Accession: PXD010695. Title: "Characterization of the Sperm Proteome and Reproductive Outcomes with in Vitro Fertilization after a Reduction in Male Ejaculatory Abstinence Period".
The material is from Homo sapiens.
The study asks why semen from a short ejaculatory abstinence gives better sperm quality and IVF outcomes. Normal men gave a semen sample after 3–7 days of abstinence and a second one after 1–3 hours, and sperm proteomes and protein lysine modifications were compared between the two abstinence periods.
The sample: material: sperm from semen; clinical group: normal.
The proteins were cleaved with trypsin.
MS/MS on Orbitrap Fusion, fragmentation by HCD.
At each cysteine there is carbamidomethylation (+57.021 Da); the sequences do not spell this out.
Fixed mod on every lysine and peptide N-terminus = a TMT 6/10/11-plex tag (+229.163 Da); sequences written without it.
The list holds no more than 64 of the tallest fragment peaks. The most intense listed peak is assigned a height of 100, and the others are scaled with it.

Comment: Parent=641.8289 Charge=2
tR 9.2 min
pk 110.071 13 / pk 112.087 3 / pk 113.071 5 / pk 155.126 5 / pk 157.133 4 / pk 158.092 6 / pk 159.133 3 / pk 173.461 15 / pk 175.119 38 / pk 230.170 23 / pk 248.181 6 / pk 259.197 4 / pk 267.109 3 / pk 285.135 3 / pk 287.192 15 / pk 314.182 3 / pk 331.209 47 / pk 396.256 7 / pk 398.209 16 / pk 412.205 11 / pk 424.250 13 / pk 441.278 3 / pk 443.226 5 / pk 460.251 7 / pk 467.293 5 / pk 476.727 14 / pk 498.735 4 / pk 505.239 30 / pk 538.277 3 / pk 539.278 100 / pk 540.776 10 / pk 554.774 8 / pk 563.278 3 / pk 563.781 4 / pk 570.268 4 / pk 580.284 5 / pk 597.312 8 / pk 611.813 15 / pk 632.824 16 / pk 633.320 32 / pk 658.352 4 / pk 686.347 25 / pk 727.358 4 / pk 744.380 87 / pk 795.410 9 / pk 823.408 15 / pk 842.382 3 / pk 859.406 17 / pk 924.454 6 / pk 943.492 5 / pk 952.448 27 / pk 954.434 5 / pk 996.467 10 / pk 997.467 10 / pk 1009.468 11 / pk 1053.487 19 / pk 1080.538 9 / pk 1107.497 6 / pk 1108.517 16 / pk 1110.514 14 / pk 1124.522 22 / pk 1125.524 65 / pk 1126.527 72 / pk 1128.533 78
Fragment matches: 175.119 y1+ +R, 331.209 y3+ +GV, 460.251 y4+ +E, 597.312 y5+ +H, 744.380 y6+ +F, 859.406 y7+ +D, 996.467 y8+ +H, 498.735 y8++, 287.192 b1+ +G, 424.250 b2+ +H, 539.278 b3+ +D, 686.347 b4+ +F, 823.408 b5+ +H, 412.205 b5++, 952.448 b6+ +E, 476.727 b6++, 1009.468 b7+ +G, 505.239 b7++, 554.774 b8++ +V, 158.092 y1-NH3+, 314.182 y3-NH3+, 443.226 y4-NH3+, 580.284 y5-NH3+, 727.358 y6-NH3+, 842.382 y7-NH3+, 259.197 a1+, 396.256 a2+, 658.352 a4+, 795.410 a5+, 924.454 a6+, 632.824 precursor-H2O++, 633.320 precursor-NH3++, 267.109 internal-HE, 285.135 internal-FH, 110.071 Imm-H, 112.087 Imm-R-NH3, 230.170 intact tag, 997.467 y8+ isotope
Rank 1: GHDFHEGVR [very strong]
Molecular formula: C53[13C]4H84N17[15N]O16; Mass error: +1.2 ppm; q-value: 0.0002; Protein match: 3-hydroxyisobutyryl-CoA hydrolase, mitochondrial (HIBCH, Q6NVY1); Position in protein: 339-347